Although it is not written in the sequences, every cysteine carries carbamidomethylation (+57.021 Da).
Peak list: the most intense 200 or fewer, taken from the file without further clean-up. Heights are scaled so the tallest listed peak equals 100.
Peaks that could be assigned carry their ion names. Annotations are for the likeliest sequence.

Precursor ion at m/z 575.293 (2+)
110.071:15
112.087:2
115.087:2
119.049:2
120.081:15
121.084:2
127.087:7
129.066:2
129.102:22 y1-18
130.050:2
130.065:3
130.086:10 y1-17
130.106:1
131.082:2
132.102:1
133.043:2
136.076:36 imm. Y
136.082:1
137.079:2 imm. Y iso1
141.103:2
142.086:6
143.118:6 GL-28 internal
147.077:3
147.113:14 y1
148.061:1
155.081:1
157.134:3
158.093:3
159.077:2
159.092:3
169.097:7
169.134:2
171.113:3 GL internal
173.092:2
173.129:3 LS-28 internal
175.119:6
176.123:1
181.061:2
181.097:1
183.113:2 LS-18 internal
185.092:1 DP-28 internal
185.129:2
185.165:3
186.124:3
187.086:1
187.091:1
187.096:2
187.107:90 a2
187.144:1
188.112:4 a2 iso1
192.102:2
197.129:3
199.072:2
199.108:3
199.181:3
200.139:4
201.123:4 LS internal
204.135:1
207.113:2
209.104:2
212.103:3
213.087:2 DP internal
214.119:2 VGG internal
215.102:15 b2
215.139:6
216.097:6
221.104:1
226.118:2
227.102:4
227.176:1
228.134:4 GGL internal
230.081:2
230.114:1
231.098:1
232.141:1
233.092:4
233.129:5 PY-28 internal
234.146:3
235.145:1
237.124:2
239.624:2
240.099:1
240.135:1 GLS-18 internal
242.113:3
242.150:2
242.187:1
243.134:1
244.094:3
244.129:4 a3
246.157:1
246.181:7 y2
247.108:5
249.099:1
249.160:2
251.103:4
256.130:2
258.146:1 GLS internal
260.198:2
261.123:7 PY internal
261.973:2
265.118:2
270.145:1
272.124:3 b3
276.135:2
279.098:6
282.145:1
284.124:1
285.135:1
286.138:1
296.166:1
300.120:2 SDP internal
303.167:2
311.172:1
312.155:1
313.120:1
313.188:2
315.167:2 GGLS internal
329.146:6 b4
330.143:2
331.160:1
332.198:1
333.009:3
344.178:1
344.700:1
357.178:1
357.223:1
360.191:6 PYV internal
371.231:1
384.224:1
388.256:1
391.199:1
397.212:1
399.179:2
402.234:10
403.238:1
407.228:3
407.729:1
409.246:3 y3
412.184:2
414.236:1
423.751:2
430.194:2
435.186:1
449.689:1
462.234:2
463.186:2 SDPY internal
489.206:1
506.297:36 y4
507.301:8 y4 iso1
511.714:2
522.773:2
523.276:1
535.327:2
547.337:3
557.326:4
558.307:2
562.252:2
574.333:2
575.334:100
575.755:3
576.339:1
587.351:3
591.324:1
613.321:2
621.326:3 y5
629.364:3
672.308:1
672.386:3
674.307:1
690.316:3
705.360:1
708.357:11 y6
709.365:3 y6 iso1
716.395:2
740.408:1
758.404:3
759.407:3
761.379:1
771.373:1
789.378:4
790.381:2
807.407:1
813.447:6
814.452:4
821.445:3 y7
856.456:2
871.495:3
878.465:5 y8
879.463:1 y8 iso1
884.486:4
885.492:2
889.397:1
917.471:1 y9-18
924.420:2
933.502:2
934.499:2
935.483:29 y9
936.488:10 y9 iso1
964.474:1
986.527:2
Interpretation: DVGGLSDPYVK [almost certain]
Theoretical neutral mass: 1148.5714 Da
Cleavages seen: 9 of 10
Cleavage: one end was not made by the enzyme
Order not fixed by the main ion series: D1-V2

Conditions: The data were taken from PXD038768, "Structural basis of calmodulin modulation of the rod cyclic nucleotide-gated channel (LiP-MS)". Material from Bos taurus was analysed. Sample details: material: rod outer segment membranes. The protease used was trypsin. How were the spectra acquired? On Orbitrap Exploris 480, using HCD.